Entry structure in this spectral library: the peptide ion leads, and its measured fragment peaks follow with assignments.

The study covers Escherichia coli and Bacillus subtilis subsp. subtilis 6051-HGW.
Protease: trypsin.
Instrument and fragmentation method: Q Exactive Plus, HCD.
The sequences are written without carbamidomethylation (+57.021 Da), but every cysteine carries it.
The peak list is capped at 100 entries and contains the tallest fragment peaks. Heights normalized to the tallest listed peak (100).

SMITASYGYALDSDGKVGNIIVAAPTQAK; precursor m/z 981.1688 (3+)
215.140=11 "int IT"
219.080=67 "b2"
332.163=9 "b3"
373.153=11
415.205=11 "b4-H2O"
421.637=8
433.211=12 "b4"
486.238=11 "b5-H2O"
544.310=100 "y5"
615.348=40 "y6"
686.385=48 "y7"
747.591=8
785.456=35 "y8"
898.537=39 "y9"
972.686=11
984.536=11 "y20 2+"
996.541=10
1066.067=19 "y21 2+"
1094.582=53 "y22 2+"
1176.110=17 "y23 2+"
1182.680=34 "y12"
1219.622=17 "y24 2+"
1220.137=43
1224.019=9
1255.161=16 "y25 2+"
1281.743=11 "y13"
1305.669=38 "y26 2+"
1362.194=10 "y27 2+"
1466.851=10 "y15"
Certainty: 99%

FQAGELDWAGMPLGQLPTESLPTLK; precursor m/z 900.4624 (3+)
186.088=5 "int GQ"
197.128=1
199.108=5 "int PT"
211.144=14 "int PL"
229.118=2 "int LD"
242.148=1 "int QL"
243.133=1 "int EL"
254.149=1
259.108=2 "b2-NH3"
260.196=3 "y2"
268.165=9 "int PLG"
276.135=10 "b2"
285.192=12
294.181=1 "int LPT-H2O"
299.172=6 "int LGQ"
310.140=2 "int PTE-H2O"
312.193=1 "int LPT"
328.151=1 "int PTE"
347.171=4 "b3"
360.162=1
363.204=1
367.234=1
368.229=2
373.146=1
396.224=34 "int PLGQ"
397.176=1
415.183=4 "int GELD"
440.287=4 "y4-H2O"
458.297=44 "y4"
476.289=1
481.314=4
484.273=2 "y9-H2O 2+"
486.221=1
493.282=23 "y9 2+"
494.296=1
500.276=2
509.309=11 "int PLGQL"
509.736=2
510.249=2
528.268=4 "int PTESL"
533.239=2 "b5"
549.826=3 "y10 2+"
571.383=4 "y5"
596.263=1
614.279=2
646.320=4 "b6"
654.286=1
655.324=2
658.413=8 "y6"
672.303=2
674.302=2
697.371=2
715.344=1
743.336=1 "b7-H2O"
744.330=1 "b7-NH3"
747.432=16 "y14 2+"
761.346=5 "b7"
768.411=2
787.462=2 "y7"
799.368=2
839.447=1
858.430=1
888.505=8 "y8"
928.518=1
947.424=4 "b8"
967.545=6 "y9-H2O"
985.556=100 "y9"
1011.509=1
1018.467=5 "b9"
1020.445=2
1042.591=4
1057.462=3 "b10-H2O"
1075.483=10 "b10"
1093.420=1
1098.644=14 "y10"
1188.524=6 "b11-H2O"
1198.684=2
1206.521=20 "b11"
1226.716=4 "y11"
1283.720=14 "y12"
1327.709=2
1396.786=2 "y13"
1455.644=1
1473.710=1
1493.857=13 "y14"
1601.745=2 "b15"
1714.781=1
Certainty: 99%

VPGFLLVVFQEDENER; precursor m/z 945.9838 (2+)
155.081=12 "int PG"
169.133=15 "a2"
175.118=11 "y1"
178.864=3
185.089=3
197.128=11 "b2"
246.295=2
254.149=6 "b3"
265.133=3
274.155=4
302.150=45 "int PGF"
326.242=3 "int LLV"
373.223=22 "a4"
387.239=21
401.218=11 "b4"
415.233=53 "int PGFL"
418.207=9 "y3"
436.659=3
486.309=9 "a5"
495.355=3
500.325=12
514.304=17 "b5"
515.300=3
528.318=61 "int PGFLL"
547.247=21 "y4"
582.364=3
599.387=20 "a6"
627.385=58 "b6"
662.278=7 "y5"
698.463=11 "a7"
726.456=38 "b7"
791.318=14 "y6"
896.447=14 "y15 2+"
902.365=3
919.375=25 "y7"
1066.445=79 "y8"
1165.510=100 "y9"
1264.581=80 "y10"
1377.659=51 "y11"
1490.743=27 "y12"
1694.831=20 "y14"
1695.860=13
Certainty: 99%